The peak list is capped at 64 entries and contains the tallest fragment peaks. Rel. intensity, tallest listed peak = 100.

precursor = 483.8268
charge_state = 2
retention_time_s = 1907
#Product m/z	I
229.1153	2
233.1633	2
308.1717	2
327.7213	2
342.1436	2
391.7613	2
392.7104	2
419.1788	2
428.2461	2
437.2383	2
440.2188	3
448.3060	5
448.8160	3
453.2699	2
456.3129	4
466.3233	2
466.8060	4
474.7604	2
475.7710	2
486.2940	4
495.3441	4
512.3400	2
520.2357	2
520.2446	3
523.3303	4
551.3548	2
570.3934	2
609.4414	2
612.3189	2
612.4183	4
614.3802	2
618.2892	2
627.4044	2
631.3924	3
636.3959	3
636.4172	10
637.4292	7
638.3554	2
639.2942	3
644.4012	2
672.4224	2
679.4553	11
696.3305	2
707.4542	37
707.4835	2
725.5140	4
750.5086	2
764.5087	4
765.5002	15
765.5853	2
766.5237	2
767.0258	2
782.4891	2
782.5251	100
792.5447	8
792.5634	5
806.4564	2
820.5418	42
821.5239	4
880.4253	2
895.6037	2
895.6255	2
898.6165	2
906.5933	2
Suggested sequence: AIGIRPVIK
Match confidence: almost certain, 99%
Lower-ranked matches: n/a
Mods: none | Molecular formula: C45H83N13O10 | Theoretical neutral mass: 965.6386 Da | Precursor mass error: +0.5 ppm | Bond coverage: 7 of 8 | From protein: Ferredoxin--NADP reductase (NEF87_004805, A0ABY6HYA4) | Position in protein: 581-589 | Precursor neutral mass: 965.639 Da
Identified fragments: y7(2+) at 391.7613; y8(2+) at 448.3060; y4 at 456.3129; y5 at 612.4183; a7 at 679.4553; b7 at 707.4542; y6 at 725.5140; y7-NH3 at 765.5002; y7 at 782.5251; a8 at 792.5447; b8 at 820.5418; y8 at 895.6037

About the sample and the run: Sample origin: Candidatus Lokiarchaeum ossiferum. Recorded for this sample: material: formaldehyde-crosslinked cell lysate; treatment: anti-Lokiactin antibody pull-down; extract: immunoprecipitation, on-bead digest. Enzyme used for proteolysis: trypsin. The mass spectrometer used for acquisition was timsTOF HT.